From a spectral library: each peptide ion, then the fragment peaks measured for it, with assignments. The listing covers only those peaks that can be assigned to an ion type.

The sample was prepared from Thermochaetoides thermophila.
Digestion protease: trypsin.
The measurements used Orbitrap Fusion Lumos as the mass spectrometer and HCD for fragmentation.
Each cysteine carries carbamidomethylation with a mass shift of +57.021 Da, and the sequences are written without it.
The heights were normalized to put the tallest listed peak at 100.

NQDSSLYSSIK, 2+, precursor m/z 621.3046
215.1139   2 <a2>;
226.0822   28 <b2-NH3>;
243.1087   27 <b2>;
244.0927   4 <internal QD>;
260.1969   7 <y2>;
341.1092   7 <b3-NH3>;
347.2289   13 <y3>;
358.1360   8 <b3>;
403.1825   3 <internal DSSL>;
416.2505   2 <y4-H2O>;
428.1411   3 <b4-NH3>;
434.2609   31 <y4>;
445.1677   2 <b4>;
451.2186   2 <internal SSLY>;
555.2775   13 <y10-H2O++>;
579.3138   2 <y5-H2O>;
597.3243   46 <y5>;
710.4081   26 <y6>;
797.4398   28 <y7>;
866.4619   3 <y8-H2O>;
884.4717   49 <y8>;
981.4879   9 <y9-H2O>;
999.4982   100 <y9>;
1110.5299   9 <y10-NH3>
Confidence in the match: 99%

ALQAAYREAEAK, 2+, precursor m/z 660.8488
185.1279   24 <b2>;
200.1028   7 <internal QA>;
218.1494   76 <y2>;
242.1503   9 <internal LQ>;
313.1866   27 <b3>;
329.1829   8 <y3-H2O>;
384.2235   10 <b4>;
418.2297   7 <y4>;
559.7824   16 <y10-H2O++>;
560.2749   24 <y10-NH3++>;
568.7881   60 <y10++>;
625.3295   36 <y11++>;
651.8430   14 <precursor-H2O++>;
652.3325   13 <precursor-NH3++>;
866.4365   41 <y7>;
903.4664   12 <b8>;
937.4722   53 <y8>;
974.5062   10 <b9>;
1008.5085   100 <y9>;
1075.5490   18 <a10>;
1103.5474   100 <b10>;
1119.5500   11 <y10-NH3>;
1136.5702   49 <y10>;
1146.5883   10 <a11>;
1174.5840   40 <b11>
Confidence in the match: 99%

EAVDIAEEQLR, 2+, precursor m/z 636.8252
183.0765   8 <b2-H2O>;
187.1077   1 <internal VD-CO>;
201.0871   27 <b2>;
201.1233   6 <internal DI-CO>;
215.1027   8 <internal VD>;
229.1184   2 <internal DI>;
282.1451   10 <b3-H2O>;
286.1400   3 <internal AVD>;
288.2033   3 <y2>;
300.1557   5 <b3>;
314.1714   1 <internal IAE>;
328.1868   2 <internal VDI>;
397.1721   21 <b4-H2O>;
415.1827   10 <b4>;
416.2619   6 <y3>;
429.1983   4 <internal DIAE>;
429.7381   1 <y7++>;
500.2721   3 <a5>;
510.2566   3 <b5-H2O>;
528.2690   2 <b5>;
545.3044   15 <y4>;
581.2936   1 <b6-H2O>;
656.3369   2 <y5-H2O>;
674.3470   32 <y5>;
727.3737   3 <y6-H2O>;
745.3840   100 <y6>;
858.4677   32 <y7>;
955.4843   2 <y8-H2O>;
956.4706   2 <y8-NH3>;
973.4941   69 <y8>;
1072.5627   19 <y9>;
1143.5995   1 <y10>
Confidence in the match: 99%

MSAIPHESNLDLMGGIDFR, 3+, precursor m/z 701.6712
191.0846   10 <a2>;
272.1058   18 <b3-H2O>;
290.1168   18 <b3>;
304.1651   28 <y5++>;
322.1871   67 <y2>;
437.2141   8 <y3>;
598.2731   11 <b11++>;
607.3190   18 <y5>;
664.3406   100 <y6>;
795.3810   55 <y7>;
850.9047   13 <y15++>;
908.4655   25 <y8>;
1023.4919   13 <y9>;
1195.5391   36 <b11>;
1308.6238   13 <b12>
Confidence in the match: 99%

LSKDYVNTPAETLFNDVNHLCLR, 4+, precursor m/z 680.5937
199.1071   42 <internal TP>;
201.1228   15 <b2>;
298.1393   36 <internal PAE>;
377.1450   13 <internal FND>;
399.1871   23 <internal TPAE>;
448.2332   41 <y3>;
461.2361   14 <b8++>;
512.2710   13 <internal PAETL>;
561.3171   38 <y4>;
570.7825   36 <y9++>;
600.3012   57 <y15+++>;
607.3029   28 <b5>;
644.3163   100 <y10++>;
660.3304   39 <b12++>;
692.3412   14 <y11-NH3++>;
698.3756   38 <y5>;
700.8591   40 <y11++>;
706.3765   32 <b6>;
751.3818   62 <y12++>;
806.8975   22 <y13-H2O++>;
807.3976   53 <y13-NH3++>;
812.4188   67 <y6>;
815.9042   54 <y13++>;
820.4191   31 <b7>;
851.4218   57 <y14++>;
890.9453   14 <y15-H2O++>;
891.4450   23 <y15-H2O++ M+1>;
899.9485   94 <y15++>;
903.4567   20 <b8-H2O>;
911.4858   36 <y7>;
1026.5151   33 <y8>;
1140.5565   57 <y9>;
1287.6268   69 <y10>
Confidence in the match: 99%